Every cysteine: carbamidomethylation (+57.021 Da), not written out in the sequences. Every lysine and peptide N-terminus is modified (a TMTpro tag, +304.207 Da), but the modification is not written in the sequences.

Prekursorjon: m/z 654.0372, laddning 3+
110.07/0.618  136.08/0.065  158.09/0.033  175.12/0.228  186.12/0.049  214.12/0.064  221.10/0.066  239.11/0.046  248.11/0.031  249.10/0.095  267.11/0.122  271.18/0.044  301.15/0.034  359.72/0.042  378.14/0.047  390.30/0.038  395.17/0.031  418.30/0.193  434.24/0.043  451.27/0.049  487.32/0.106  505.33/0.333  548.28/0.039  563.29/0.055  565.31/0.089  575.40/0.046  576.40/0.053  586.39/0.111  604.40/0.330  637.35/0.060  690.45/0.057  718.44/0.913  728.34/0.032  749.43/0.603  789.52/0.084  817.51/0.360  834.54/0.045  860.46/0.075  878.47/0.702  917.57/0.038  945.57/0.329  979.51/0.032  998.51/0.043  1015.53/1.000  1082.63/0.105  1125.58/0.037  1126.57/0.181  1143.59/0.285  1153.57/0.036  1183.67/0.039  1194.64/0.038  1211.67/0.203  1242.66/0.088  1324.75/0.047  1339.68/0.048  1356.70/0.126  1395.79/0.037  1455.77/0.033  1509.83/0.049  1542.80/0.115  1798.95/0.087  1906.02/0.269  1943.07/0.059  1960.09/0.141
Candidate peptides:
  LSVNVQHEIANYLR, 99%
Modifications: only the fixed ones | Calculated monoisotopic mass: 1959.0862 Da | Error: +1.8 ppm | Explained intensity: 91% | Cleavages seen: 12 of 13 | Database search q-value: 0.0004 | Protein match: Apolipoprotein A-I (APOA1, A0A9F3QWE1) | Protein positions: 128-141 | Order not fixed by the main ion series: Y12-L13
Marked peaks:
110.07/0.618(imm. H)  136.08/0.065(imm. Y)  158.09/0.033(y1-NH3)  175.12/0.228(y1)  186.12/0.049(int(VN-CO))  214.12/0.064(int(VN))  221.10/0.066(n/a)  239.11/0.046(int(HE-CO))  248.11/0.031(n/a)  249.10/0.095(int(HE-H2O))  267.11/0.122(int(HE))  271.18/0.044(y2-NH3)  301.15/0.034(int(SVN))  359.72/0.042(n/a)  378.14/0.047(n/a)  390.30/0.038(a1)  395.17/0.031(int(QHE))  418.30/0.193(b1)  434.24/0.043(y3-NH3)  451.27/0.049(y3)  487.32/0.106(b2-H2O)  505.33/0.333(b2)  548.28/0.039(y4-NH3)  563.29/0.055(y9-H2O++)  565.31/0.089(y4)  575.40/0.046(n/a)  576.40/0.053(a3)  586.39/0.111(b3-H2O)  604.40/0.330(b3)  637.35/0.060(n/a)  690.45/0.057(a4)  718.44/0.913(b4)  728.34/0.032(n/a)  749.43/0.603(y6)  789.52/0.084(a5)  817.51/0.360(b5)  834.54/0.045(n/a)  860.46/0.075(y7-H2O)  878.47/0.702(y7)  917.57/0.038(a6)  945.57/0.329(b6)  979.51/0.032(n/a)  998.51/0.043(y8-NH3)  1015.53/1.000(y8)  1082.63/0.105(b7)  1125.58/0.037(y9-H2O)  1126.57/0.181(y9-NH3)  1143.59/0.285(y9)  1153.57/0.036(n/a)  1183.67/0.039(a8)  1194.64/0.038(b8-NH3)  1211.67/0.203(b8)  1242.66/0.088(y10)  1324.75/0.047(b9)  1339.68/0.048(y11-NH3)  1356.70/0.126(y11)  1395.79/0.037(b10)  1455.77/0.033(y12)  1509.83/0.049(b11)  1542.80/0.115(y13)  1798.95/0.087(n/a)  1906.02/0.269(n/a)  1943.07/0.059(n/a)  1960.09/0.141(precursor)

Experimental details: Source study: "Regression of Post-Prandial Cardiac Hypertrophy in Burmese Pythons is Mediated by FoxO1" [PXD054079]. Species: Python bivittatus. Experimental condition: material: heart ventricle tissue; mixed: pooled feeding timepoints (TMT multiplex). The digesting enzyme was trypsin. The data come from Q Exactive HF-X. Note that fragments of known charge are reported as if singly charged.